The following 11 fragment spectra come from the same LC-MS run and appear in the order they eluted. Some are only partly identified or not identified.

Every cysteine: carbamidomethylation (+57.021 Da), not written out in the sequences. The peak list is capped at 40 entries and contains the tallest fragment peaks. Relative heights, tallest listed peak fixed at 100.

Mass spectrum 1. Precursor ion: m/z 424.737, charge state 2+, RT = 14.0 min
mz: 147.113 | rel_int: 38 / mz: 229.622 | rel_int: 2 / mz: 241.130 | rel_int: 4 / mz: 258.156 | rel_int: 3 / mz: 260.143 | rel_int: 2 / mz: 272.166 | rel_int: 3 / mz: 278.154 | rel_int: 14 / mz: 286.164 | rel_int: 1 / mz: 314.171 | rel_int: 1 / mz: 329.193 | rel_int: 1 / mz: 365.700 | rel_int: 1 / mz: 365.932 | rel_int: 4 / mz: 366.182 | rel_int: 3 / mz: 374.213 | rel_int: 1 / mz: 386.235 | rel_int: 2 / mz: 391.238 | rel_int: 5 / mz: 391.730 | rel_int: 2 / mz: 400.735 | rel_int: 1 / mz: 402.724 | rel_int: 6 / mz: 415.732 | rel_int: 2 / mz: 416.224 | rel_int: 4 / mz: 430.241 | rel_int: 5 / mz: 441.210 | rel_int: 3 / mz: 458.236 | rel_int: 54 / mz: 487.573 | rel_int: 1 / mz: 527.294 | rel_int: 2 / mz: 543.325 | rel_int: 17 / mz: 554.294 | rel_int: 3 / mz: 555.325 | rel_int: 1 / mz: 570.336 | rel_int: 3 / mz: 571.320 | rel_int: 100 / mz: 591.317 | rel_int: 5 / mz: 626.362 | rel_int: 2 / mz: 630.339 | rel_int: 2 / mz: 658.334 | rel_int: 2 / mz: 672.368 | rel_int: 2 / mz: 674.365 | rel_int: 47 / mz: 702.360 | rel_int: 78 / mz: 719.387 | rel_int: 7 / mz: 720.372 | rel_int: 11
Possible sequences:
* TRAELMK: very high
Formula: C35H65N11O11S
Explained intensity: 88%
Observed mass: 847.459 Da
Order taken from the database: none
Peaks accounted for: y1 at 147.113; b4(2+) at 229.622; b2-NH3 at 241.130; b2 at 258.156; y2-H2O at 260.143; y2 at 278.154; b5(2+) at 286.164; internal AEL at 314.171; b3 at 329.193; y6-NH3(2+) at 365.700; y6(2+) at 374.213; y3 at 391.238; precursor-H2O(2+) at 415.732; precursor-NH3(2+) at 416.224; a4 at 430.241; b4-NH3 at 441.210; b4 at 458.236; a5 at 543.325; b5-NH3 at 554.294; b5 at 571.320; y5 at 591.317; a6 at 674.365; b6 at 702.360

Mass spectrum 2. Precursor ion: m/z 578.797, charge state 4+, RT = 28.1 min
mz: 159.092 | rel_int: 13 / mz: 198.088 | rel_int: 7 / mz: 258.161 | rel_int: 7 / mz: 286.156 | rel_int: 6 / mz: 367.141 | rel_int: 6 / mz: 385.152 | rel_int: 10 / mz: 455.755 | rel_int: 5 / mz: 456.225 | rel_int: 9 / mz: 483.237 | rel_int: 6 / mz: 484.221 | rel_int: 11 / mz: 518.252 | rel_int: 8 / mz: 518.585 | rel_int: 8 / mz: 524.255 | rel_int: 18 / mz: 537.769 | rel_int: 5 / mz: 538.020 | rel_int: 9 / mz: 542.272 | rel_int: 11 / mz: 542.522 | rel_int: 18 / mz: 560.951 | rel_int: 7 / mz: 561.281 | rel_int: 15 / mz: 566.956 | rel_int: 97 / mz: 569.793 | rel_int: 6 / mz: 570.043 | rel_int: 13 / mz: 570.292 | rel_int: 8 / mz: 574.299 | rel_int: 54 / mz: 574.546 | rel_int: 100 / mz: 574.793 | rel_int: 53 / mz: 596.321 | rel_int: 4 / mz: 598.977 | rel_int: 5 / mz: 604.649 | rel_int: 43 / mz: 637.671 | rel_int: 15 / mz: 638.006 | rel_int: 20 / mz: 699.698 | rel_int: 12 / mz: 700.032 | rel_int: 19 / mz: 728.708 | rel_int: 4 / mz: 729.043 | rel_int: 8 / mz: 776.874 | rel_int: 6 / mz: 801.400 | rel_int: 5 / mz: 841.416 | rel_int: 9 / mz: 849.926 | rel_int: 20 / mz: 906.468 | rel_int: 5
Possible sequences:
* QSWVLPGEEANSRFRHRDK: high
Formula: C100H154N34O30
Explained intensity: 76%
From protein: G-protein coupled receptor-associated sorting protein 2 (GPRASP2, Q96D09)
Location: 337-355
Observed mass: 2311.159 Da
Order taken from the database: P6-K19
Peaks accounted for: immonium W at 159.092; b2-H2O at 198.088; internal WV-CO at 258.161; internal WV at 286.156; b3-NH3 at 385.152; b4-H2O at 483.237; b4-NH3 at 484.221; y14(3+) at 566.956; precursor-H2O(4+) at 574.299; precursor-NH3(4+) at 574.546; precursor-NH3(4+) iso1 at 574.793; b5-H2O at 596.321; y15(3+) at 604.649; y16(3+) at 637.671; y16(3+) iso1 at 638.006; y17(3+) at 699.698; y17(3+) iso1 at 700.032; y18(3+) at 728.708; y18(3+) iso1 at 729.043; y14-NH3(2+) at 841.416; y14(2+) at 849.926; y15(2+) at 906.468

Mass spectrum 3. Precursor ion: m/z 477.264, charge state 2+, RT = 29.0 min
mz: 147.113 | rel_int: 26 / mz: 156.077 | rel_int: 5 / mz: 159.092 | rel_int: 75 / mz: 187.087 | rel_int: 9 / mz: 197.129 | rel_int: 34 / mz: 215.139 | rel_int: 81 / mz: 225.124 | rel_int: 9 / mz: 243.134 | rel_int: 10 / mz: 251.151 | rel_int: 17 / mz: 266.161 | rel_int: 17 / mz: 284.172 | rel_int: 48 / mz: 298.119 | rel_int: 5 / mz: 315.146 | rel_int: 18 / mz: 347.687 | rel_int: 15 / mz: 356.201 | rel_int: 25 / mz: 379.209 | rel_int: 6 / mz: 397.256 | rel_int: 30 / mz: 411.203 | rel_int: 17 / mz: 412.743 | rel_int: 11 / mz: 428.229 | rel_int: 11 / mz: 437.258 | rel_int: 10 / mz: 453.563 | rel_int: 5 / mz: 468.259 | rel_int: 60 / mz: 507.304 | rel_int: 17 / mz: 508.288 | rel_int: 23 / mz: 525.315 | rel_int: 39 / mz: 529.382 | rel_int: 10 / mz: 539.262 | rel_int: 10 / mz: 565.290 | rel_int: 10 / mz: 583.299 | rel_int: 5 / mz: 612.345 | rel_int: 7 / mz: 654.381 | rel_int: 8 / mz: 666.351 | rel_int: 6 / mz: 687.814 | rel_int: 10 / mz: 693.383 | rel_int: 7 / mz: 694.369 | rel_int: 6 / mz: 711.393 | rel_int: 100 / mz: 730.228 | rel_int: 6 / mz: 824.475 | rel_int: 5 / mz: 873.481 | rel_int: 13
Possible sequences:
* ELWQIHK: very high
Formula: C45H68N12O11
Explained intensity: 83%
From protein: Ribosomal protein S6 kinase delta-1 (RPS6KC1, Q96S38)
Location: 63-69
Observed mass: 952.513 Da
Order taken from the database: none
Peaks accounted for: y1 at 147.113; immonium W at 159.092; a2 at 215.139; b2-H2O at 225.124; b2 at 243.134; internal IH at 251.151; y2-H2O at 266.161; y2 at 284.172; internal WQ at 315.146; y5-NH3(2+) at 347.687; y5(2+) at 356.201; internal QIH at 379.209; y3 at 397.256; b3-H2O at 411.203; y6(2+) at 412.743; internal LWQ at 428.229; precursor-H2O(2+) at 468.259; y4-H2O at 507.304; y4-NH3 at 508.288; y4 at 525.315; b4-H2O at 539.262; internal WQIH at 565.290; y5-NH3 at 694.369; y5 at 711.393; y6 at 824.475

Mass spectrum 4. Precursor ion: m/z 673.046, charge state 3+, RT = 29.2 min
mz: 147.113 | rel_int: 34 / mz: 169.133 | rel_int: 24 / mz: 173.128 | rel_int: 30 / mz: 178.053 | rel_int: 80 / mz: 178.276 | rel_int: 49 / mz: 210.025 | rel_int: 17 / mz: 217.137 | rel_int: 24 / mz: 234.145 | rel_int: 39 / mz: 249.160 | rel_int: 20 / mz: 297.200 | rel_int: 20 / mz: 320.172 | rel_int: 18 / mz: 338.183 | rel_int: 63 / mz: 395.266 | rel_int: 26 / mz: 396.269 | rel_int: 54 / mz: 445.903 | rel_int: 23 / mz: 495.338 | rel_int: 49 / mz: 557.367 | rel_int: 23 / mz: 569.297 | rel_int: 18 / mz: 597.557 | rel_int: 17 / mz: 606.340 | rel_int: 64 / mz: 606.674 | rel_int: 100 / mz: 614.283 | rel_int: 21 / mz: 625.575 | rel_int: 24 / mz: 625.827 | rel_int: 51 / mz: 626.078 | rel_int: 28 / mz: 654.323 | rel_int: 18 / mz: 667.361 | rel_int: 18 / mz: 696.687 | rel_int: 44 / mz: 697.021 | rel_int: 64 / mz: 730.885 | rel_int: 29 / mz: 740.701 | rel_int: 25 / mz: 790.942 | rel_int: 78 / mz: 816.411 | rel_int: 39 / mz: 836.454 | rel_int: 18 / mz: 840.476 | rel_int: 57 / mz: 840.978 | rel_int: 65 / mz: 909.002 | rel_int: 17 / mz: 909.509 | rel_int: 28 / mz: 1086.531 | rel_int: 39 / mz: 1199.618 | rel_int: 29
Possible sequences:
* SLHVANTRQEPVQPLLSK: high
Formula: C88H149N27O27
Explained intensity: 44%
From protein: Protein FAM110A (FAM110A, Q9BQ89)
Location: 56-73
Observed mass: 2016.116 Da
Order taken from the database: S1-L2, A5-Q13, P14-L16
Peaks accounted for: y1 at 147.113; a2 at 173.128; y2 at 234.145; b3-H2O at 320.172; b3 at 338.183; y5 at 557.367; y16(3+) at 606.340; y16(3+) iso1 at 606.674; b13(2+) at 730.885; y14(2+) at 790.942; y15(2+) at 840.476; y15(2+) iso1 at 840.978; y16(2+) at 909.002; y16(2+) iso1 at 909.509

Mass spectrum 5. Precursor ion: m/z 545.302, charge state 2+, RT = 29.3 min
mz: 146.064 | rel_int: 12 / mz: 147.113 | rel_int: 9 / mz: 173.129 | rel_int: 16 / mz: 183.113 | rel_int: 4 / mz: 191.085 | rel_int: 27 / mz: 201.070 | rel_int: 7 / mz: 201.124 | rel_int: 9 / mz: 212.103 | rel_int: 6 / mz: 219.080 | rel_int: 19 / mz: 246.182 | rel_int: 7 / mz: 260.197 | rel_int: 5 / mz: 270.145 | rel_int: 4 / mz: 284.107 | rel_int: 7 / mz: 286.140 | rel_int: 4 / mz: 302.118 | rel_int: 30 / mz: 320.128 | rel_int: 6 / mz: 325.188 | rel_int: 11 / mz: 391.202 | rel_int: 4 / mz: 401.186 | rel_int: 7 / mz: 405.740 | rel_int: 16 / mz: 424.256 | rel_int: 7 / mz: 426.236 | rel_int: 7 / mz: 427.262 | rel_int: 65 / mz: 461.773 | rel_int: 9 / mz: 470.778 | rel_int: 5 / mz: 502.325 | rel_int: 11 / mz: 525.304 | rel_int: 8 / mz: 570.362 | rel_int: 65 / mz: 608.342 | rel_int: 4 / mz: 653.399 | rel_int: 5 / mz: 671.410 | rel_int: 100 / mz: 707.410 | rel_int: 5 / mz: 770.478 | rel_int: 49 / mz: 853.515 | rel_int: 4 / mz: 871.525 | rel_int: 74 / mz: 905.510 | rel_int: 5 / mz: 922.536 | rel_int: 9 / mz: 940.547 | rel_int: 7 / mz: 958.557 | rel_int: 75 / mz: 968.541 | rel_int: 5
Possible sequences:
* MSTVTPNIVK: very high
Formula: C47H84N12O15S
Explained intensity: 85%
Observed mass: 1088.589 Da
Order taken from the database: P6-I8
Peaks accounted for: y1 at 147.113; internal TV-CO at 173.129; internal TV-H2O at 183.113; a2 at 191.085; b2-H2O at 201.070; internal TV at 201.124; internal PN at 212.103; b2 at 219.080; y2 at 246.182; b3-H2O at 302.118; b3 at 320.128; internal PNI at 325.188; b4-H2O at 401.186; internal PNIV at 424.256; internal TPNI at 426.236; y8-H2O(2+) at 427.262; y9-H2O(2+) at 470.778; y5 at 570.362; y6-H2O at 653.399; y6 at 671.410; y7 at 770.478; y8-H2O at 853.515; y8 at 871.525; y9-H2O at 940.547; y9 at 958.557

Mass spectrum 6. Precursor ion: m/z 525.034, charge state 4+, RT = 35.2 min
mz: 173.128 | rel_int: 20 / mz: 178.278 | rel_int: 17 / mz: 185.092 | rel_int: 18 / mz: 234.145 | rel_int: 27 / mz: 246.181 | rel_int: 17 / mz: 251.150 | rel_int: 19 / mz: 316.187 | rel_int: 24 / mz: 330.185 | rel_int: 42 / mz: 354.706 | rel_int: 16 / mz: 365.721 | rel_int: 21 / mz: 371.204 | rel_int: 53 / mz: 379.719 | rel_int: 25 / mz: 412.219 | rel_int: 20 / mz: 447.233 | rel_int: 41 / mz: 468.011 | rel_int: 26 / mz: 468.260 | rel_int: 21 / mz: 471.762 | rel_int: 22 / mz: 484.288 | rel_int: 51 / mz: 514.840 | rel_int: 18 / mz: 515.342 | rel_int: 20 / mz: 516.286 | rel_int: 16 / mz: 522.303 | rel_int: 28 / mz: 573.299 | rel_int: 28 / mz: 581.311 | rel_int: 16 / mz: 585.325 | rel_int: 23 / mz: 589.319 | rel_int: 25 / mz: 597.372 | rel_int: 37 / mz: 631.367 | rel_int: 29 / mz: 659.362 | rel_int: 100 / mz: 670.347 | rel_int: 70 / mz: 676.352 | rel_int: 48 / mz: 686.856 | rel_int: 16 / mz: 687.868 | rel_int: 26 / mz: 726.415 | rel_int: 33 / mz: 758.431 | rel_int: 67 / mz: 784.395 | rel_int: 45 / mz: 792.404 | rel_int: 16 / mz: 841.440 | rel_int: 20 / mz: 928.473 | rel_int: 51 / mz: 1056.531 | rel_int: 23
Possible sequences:
* ASLHLHVPSVQSDELLHSK: very high
Formula: C92H149N27O29
Explained intensity: 66%
Observed mass: 2096.107 Da
Order taken from the database: A1-L5, P8-S9, S18-K19
Peaks accounted for: internal PS at 185.092; y2 at 234.145; internal LH at 251.150; b6(2+) at 330.185; y6-H2O(2+) at 354.706; y3 at 371.204; b7(2+) at 379.719; y7-H2O(2+) at 412.219; y12(3+) at 447.233; b9(2+) at 471.762; y4 at 484.288; b5 at 522.303; b11(2+) at 585.325; y5 at 597.372; a6 at 631.367; b6 at 659.362; y12(2+) at 670.347; y6 at 726.415; b7 at 758.431; y7 at 841.440; y8 at 928.473; y9 at 1056.531

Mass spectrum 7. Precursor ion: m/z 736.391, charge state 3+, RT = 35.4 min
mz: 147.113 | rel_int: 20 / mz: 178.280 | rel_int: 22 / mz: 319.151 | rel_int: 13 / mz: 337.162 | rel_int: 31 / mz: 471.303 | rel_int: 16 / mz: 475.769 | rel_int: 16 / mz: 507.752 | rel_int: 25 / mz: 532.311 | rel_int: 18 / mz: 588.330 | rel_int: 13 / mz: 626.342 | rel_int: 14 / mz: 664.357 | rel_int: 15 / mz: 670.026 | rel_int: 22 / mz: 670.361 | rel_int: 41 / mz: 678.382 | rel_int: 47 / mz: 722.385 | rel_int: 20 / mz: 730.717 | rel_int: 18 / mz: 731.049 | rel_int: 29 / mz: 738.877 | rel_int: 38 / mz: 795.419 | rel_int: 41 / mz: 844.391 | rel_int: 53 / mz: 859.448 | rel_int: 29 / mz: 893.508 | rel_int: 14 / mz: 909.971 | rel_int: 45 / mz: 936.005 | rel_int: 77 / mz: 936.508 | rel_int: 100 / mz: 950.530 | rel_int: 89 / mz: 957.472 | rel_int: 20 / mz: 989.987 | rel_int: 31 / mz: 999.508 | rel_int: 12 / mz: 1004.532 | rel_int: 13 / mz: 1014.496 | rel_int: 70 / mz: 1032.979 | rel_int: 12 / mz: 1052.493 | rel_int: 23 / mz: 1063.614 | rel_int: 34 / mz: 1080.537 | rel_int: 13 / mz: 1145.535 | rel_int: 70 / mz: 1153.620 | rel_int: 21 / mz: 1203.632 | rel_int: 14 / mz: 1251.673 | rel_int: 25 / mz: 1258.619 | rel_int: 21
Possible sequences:
* AQHPNIVTVREIVVGSNMDK: low
Observed mass: 2206.151 Da
Peaks accounted for: y1 at 147.113; b3-H2O at 319.151; b3 at 337.162; y18(3+) at 670.026; y18(3+) iso1 at 670.361; precursor-NH3(3+) at 730.717; precursor-NH3(3+) iso1 at 731.049; y17(2+) at 936.005; y17(2+) iso1 at 936.508; y18(2+) at 1004.532

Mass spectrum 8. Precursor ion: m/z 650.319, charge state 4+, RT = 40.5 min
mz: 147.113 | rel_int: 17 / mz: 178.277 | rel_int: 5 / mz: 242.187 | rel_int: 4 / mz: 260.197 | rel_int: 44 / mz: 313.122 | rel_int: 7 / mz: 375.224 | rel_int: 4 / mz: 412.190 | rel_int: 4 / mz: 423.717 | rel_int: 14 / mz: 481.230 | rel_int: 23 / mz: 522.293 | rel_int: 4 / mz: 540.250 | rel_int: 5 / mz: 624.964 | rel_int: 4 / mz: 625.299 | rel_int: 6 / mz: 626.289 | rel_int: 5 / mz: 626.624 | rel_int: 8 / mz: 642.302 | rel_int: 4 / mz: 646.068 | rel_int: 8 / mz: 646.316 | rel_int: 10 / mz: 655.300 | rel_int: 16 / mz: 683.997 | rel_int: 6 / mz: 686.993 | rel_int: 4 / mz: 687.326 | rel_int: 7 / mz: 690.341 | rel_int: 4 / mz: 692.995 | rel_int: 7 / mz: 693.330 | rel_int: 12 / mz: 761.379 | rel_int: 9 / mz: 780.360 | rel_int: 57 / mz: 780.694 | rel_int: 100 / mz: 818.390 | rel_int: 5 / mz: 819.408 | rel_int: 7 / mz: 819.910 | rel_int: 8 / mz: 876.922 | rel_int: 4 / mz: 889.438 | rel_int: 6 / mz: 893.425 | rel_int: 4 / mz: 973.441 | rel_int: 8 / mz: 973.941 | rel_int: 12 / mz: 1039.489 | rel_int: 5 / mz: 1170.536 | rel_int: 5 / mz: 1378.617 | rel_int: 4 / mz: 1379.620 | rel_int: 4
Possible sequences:
* RRSMSIDDTPRGSWACSIFDLK: high
Formula: C110H176N34O35S2
Explained intensity: 80%
Observed mass: 2597.247 Da
Order taken from the database: R1-D7, T9-R11, G12-C16
Peaks accounted for: y1 at 147.113; y2-H2O at 242.187; y2 at 260.197; y3 at 375.224; b7(2+) at 423.717; b8(2+) at 481.230; y4 at 522.293; b16(3+) at 626.289; b16(3+) iso1 at 626.624; y11(2+) at 642.302; precursor-NH3(4+) at 646.068; precursor-NH3(4+) iso1 at 646.316; b17(3+) at 655.300; b18(3+) at 692.995; b18(3+) iso1 at 693.330; b20(3+) at 780.360; b20(3+) iso1 at 780.694; y14(2+) at 819.408; y14(2+) iso1 at 819.910; y15(2+) at 876.922; b17-H2O(2+) at 973.441; b17-NH3(2+) at 973.941

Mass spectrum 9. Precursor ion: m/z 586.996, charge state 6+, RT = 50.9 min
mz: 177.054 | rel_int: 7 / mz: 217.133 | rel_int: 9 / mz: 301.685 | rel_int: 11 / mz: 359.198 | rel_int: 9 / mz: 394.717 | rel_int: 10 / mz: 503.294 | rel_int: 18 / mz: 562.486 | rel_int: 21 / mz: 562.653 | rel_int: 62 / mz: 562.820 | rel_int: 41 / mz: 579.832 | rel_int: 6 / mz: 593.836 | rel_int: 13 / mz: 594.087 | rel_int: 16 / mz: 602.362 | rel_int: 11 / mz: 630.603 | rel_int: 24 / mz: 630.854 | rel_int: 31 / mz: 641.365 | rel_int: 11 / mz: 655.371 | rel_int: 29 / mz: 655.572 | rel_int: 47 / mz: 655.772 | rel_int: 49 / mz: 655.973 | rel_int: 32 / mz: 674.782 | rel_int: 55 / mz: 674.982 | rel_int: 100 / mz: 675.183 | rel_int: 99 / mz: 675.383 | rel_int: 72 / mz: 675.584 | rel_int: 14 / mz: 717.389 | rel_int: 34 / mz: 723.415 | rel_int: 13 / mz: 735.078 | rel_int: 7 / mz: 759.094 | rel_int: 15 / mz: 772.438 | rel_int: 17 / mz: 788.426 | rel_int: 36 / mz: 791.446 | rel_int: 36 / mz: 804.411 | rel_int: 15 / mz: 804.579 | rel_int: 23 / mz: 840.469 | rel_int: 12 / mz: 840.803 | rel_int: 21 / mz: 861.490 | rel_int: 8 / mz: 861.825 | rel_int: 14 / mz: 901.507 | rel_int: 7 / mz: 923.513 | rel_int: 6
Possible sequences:
* FPAYERVVLREAGFLRPVTIFGPIADVAREK: low
Observed mass: 3515.932 Da
Peaks accounted for: a2 at 217.133; y5(2+) at 301.685; y6(2+) at 359.198; y7(2+) at 394.717; y4 at 503.294; y30(6+) at 562.486; y30(6+) iso1 at 562.653; y30(6+) iso2 at 562.820; y5 at 602.362; y6 at 717.389; b20(3+) at 772.438; y7 at 788.426; b22(3+) at 840.469; b22(3+) iso1 at 840.803; y8 at 901.507

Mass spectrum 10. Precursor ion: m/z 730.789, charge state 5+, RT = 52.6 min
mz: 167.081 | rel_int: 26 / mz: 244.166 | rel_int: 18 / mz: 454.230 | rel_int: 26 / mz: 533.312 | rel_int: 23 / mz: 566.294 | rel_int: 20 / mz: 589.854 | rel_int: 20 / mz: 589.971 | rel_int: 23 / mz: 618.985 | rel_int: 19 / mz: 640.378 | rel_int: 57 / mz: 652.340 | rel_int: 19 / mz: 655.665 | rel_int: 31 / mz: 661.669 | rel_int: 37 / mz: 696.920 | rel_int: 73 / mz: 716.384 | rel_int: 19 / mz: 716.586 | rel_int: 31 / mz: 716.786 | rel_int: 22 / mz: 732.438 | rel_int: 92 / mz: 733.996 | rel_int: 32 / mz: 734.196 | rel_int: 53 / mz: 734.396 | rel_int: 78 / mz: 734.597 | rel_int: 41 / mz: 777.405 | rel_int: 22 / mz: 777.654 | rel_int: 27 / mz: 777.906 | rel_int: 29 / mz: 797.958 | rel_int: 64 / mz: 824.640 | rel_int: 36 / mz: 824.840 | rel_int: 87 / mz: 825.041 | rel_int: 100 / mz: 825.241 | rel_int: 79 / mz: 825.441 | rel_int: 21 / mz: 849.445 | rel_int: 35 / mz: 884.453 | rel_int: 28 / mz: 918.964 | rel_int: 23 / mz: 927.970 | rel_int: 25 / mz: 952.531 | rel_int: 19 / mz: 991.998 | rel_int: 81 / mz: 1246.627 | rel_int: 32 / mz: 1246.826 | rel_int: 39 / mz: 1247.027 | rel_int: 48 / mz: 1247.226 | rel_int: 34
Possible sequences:
* HGLTLERRLEM[Oxidation]TGVCASQMALTLLGGPNRLNPK: high
* HGLTLERRLEMTGVCASQM[Oxidation]ALTLLGGPNRLNPK: very low
The site of the modification is ambiguous.
Formula: C154H265N49O47S3
Explained intensity: 23%
Observed mass: 3648.909 Da
Order taken from the database: H1-Q18, G25-N31, P32-K33
Peaks accounted for, taking the likeliest candidate: y2 at 244.166; y10(2+) at 533.312; y11(2+) at 589.854; y12(2+) at 640.378; y13(2+) at 696.920; y14(2+) at 732.438; y15(2+) at 797.958; y9 at 952.531

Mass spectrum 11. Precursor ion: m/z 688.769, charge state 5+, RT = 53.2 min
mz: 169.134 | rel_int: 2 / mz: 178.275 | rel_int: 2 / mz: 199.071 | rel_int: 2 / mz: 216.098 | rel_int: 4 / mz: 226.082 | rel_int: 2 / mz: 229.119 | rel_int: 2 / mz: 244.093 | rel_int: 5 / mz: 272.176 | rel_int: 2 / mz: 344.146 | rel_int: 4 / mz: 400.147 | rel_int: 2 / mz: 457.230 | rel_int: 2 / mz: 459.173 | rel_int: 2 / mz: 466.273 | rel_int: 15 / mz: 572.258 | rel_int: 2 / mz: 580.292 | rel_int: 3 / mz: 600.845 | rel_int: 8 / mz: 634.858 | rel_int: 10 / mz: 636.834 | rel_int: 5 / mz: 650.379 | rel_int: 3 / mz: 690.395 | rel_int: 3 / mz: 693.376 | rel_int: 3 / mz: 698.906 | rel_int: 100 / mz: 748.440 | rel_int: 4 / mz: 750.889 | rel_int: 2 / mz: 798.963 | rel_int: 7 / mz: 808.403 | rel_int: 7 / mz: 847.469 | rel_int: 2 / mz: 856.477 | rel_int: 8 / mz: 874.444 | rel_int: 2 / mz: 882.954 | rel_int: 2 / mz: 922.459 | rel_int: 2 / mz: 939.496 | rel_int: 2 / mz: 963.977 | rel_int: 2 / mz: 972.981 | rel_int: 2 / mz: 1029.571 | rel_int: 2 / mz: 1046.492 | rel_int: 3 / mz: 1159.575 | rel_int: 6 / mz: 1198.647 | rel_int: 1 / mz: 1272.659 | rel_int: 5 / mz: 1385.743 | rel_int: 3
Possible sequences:
* NESSPIRFDILLDDLDTVPVSTLQRTNPRK: high
Formula: C149H247N43O50
Explained intensity: 88%
From protein: M-phase phosphoprotein 9 (MPHOSPH9, Q99550)
Location: 1004-1033
Observed mass: 3438.809 Da
Order taken from the database: N1-E2, S3-D9, S21-K30
Peaks accounted for: a2 at 216.098; b2-H2O at 226.082; internal DI at 229.119; b2 at 244.093; internal LDD at 344.146; b4-H2O at 400.147; b8-H2O(2+) at 457.230; internal DDLD at 459.173; y12(3+) at 466.273; b10(2+) at 580.292; y10(2+) at 600.845; b11(2+) at 636.834; y11(2+) at 650.379; y12-NH3(2+) at 690.395; b12(2+) at 693.376; y12(2+) at 698.906; y13(2+) at 748.440; b13(2+) at 750.889; y14(2+) at 798.963; b14(2+) at 808.403; y15-H2O(2+) at 847.469; y15(2+) at 856.477; b16(2+) at 922.459; b17-H2O(2+) at 963.977; b17(2+) at 972.981; b9 at 1046.492; b10 at 1159.575; b11 at 1272.659; b12 at 1385.743

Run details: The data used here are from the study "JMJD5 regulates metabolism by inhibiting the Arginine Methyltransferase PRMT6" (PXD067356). Species in the dataset: Homo sapiens and Mus musculus. Conditions of this sample: genotype: JMJD5 catalytically dead mutant. Protease: trypsin. Spectra from Orbitrap Fusion Lumos, fragmentation method HCD.